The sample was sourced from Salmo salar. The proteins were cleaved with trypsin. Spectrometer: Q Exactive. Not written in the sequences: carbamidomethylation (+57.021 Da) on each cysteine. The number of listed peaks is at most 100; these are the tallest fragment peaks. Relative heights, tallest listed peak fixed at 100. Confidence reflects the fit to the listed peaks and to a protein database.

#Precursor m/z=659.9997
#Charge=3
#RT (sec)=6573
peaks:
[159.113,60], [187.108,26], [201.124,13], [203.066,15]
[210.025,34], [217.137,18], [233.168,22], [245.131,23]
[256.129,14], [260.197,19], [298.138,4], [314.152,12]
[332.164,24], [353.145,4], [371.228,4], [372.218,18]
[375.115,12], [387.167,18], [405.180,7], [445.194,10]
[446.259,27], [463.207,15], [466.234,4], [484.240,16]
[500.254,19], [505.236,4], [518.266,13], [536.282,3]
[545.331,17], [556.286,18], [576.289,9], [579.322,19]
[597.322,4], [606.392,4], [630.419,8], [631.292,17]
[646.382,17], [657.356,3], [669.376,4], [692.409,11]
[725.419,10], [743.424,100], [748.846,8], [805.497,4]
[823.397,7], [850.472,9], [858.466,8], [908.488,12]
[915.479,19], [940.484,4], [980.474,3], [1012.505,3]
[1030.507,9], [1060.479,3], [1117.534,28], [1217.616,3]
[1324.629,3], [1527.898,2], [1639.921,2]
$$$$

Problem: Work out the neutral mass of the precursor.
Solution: From (m/z − 1.00728) × 3 we get 1976.977 Da.

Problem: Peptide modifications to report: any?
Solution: The answer is no.

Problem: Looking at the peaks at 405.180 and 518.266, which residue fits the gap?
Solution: A difference of 113.086 is observed; it matches leucine or isoleucine (L/I), residue mass 113.084.

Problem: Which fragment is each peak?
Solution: 260.197 y2 | 446.259 y4 | 545.331 y5 | 646.382 y6 | 743.424 y7 | 372.218 y7^2 | 858.466 y8 | 915.479 y9 | 1030.507 y10 | 1117.534 y11 | 187.108 b2 | 405.180 b4 | 518.266 b5 | 371.228 y3-H2O | 725.419 y7-H2O | 1012.505 y10-H2O | 256.129 b3-H2O | 387.167 b4-H2O | 500.254 b5-H2O | 631.292 b6-H2O | 159.113 a2 | 201.124 internal-TV | 203.066 internal-SD | 217.137 internal-MI-CO | 245.131 internal-MI | 314.152 internal-SMI-H2O | 332.164 internal-SMI | 375.115 internal-SDGD | 463.207 internal-SMIM | 484.240 internal-PTVGE | 597.322 internal-PTVGEI

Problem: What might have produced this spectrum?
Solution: SVSMIMLVSDGDPTVGEIK
Posterior probability: 0.99

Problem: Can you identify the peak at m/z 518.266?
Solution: You are looking at b5 at m/z 518.266, which corresponds to the first 5 residues (SVSMI), charge 1+.

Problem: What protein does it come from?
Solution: Inter-alpha-trypsin inhibitor heavy chain H2 (LOC106609267, A0A1S3SG78), residues 403 to 421 (not unique: other genes encoding it, 1).